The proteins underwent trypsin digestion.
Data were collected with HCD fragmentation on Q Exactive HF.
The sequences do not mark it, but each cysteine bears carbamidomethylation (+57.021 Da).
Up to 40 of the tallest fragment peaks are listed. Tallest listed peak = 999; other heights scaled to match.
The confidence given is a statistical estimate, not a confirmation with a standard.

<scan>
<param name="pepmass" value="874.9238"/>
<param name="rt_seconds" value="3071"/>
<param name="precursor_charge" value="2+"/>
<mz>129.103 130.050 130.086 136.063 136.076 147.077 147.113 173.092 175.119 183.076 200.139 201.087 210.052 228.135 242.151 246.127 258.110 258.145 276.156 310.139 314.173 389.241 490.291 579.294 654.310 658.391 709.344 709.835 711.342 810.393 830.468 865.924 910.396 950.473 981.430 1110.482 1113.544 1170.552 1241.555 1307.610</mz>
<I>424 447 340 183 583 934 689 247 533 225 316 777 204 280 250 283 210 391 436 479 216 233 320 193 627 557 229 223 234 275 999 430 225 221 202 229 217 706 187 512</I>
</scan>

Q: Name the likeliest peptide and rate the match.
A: EAIQHGYTETETLEK, 0.99

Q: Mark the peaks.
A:
* 147.113 = y1
* 276.156 = y2
* 389.241 = y3
* 490.291 = y4
* 950.473 = y8
* 1113.544 = y9
* 1170.552 = y10
* 1307.610 = y11
* 654.310 = y11^2
* 810.393 = y14^2
* 201.087 = b2
* 314.173 = b3
* 579.294 = b5
* 129.103 = y1-H2O
* 130.086 = y1-NH3
* 258.145 = y2-H2O
* 709.344 = y12-H2O^2
* 709.835 = y12-NH3^2
* 183.076 = b2-H2O
* 1241.555 = b11-H2O
* 173.092 = a2
* 865.924 = precursor-H2O^2
* 242.151 = int(IQ)
* 136.076 = imm(Y)

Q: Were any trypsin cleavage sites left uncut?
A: There are none.

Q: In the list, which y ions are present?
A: y1, y2, y3, y4, y8, y9, y10, y11 and y14.

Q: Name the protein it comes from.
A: MATH domain-containing protein (pqn-87, G2HK03, Caenorhabditis elegans), residues 1104 to 1118.

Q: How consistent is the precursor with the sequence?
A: Calc. m/z 874.9205, error +3.8 ppm.